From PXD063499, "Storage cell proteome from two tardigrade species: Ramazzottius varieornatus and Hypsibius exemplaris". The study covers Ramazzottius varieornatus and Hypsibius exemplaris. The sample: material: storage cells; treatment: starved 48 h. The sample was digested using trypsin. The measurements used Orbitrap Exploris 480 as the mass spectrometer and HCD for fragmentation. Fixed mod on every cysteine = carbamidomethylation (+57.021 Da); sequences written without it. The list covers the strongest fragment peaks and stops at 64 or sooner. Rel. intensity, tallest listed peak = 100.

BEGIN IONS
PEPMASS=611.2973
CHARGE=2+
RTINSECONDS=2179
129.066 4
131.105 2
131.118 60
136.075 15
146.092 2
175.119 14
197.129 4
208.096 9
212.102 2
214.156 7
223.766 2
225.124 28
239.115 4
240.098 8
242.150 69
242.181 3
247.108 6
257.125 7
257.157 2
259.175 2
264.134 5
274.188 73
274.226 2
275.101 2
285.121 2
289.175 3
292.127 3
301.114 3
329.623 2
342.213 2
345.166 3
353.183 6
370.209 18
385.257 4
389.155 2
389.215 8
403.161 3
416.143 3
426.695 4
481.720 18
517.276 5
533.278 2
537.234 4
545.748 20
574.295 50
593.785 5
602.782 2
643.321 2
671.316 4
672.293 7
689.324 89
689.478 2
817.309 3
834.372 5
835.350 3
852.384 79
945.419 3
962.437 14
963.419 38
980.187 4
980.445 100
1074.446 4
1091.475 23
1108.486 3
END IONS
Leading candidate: LQQYN[Deamidated]GQDVR [confident]
Elemental formula: C51H80N16O19 | Calculated mass: 1220.5786 Da | Precursor error: +1.2 ppm | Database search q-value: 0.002 | Order not shown by the fragments: L1-Q2
Peaks accounted for: 175.119: y1, 274.188: y2, 389.215: y3, 517.276: y4, 574.295: y5, 689.324: y6, 345.166: y6++, 852.384: y7, 426.695: y7++, 980.445: y8, 242.150: b2, 370.209: b3, 671.316: y6-H2O, 672.293: y6-NH3, 834.372: y7-H2O, 962.437: y8-H2O, 963.419: y8-NH3, 481.720: y8-H2O++, 1091.475: y9-NH3, 545.748: y9-H2O++, 225.124: b2-NH3, 353.183: b3-NH3, 214.156: a2, 342.213: a3, 602.782: precursor-NH3++, 257.125: internal QQ, 264.134: internal QY-CO, 292.127: internal QY, 301.114: internal N[Deamidated]GQ, 416.143: internal N[Deamidated]GQD, 136.075: immonium Y